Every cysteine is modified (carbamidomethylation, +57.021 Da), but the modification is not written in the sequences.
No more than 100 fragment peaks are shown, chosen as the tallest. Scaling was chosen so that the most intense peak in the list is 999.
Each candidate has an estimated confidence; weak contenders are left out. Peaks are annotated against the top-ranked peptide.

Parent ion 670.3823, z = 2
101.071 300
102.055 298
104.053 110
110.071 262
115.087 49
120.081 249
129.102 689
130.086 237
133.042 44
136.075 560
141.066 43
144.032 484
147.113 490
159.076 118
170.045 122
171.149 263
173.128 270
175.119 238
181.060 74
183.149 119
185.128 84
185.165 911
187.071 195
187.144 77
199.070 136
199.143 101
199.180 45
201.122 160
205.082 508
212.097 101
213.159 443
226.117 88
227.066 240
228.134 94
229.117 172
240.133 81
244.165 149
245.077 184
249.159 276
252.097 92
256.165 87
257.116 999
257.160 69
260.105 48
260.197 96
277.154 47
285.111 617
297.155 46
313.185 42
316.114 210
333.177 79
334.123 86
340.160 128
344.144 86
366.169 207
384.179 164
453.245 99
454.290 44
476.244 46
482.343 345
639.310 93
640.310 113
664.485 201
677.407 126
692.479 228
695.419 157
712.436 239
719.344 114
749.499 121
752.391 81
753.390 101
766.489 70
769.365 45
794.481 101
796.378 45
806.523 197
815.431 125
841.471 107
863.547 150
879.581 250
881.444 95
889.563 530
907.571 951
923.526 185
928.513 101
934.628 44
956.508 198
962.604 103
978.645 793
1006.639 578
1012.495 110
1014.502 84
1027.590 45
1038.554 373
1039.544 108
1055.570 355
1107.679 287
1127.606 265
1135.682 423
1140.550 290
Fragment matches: 205.082: y2, 334.123: y3, 1127.606: y11, 213.159: b2, 482.343: b4, 692.479: b6, 749.499: b7, 806.523: b8, 907.571: b9, 454.290: b9^2+, 1006.639: b10, 1135.682: b11, 187.071: y2-H2O, 316.114: y3-H2O, 889.563: b9-H2O, 185.165: a2, 664.485: a6, 879.581: a9, 978.645: a10, 1107.679: a11, 228.134: internal-IGG, 344.144: internal-VED, 102.055: imm E
Match: IVLRPIGGTVEDA (99%)
Calculated monoisotopic mass: 1338.7507 Da | Precursor error: -0.5 ppm | Intensity explained: 38% | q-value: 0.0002 | Neutral mass: 1338.750 Da | Residues whose order the peaks leave open: I1-V2, L3-R4, P5-I6, D12-A13

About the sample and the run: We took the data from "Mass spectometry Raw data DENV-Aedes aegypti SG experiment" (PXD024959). Species listed for the study: Aedes aegypti and Dengue virus. Digestion was done with trypsin.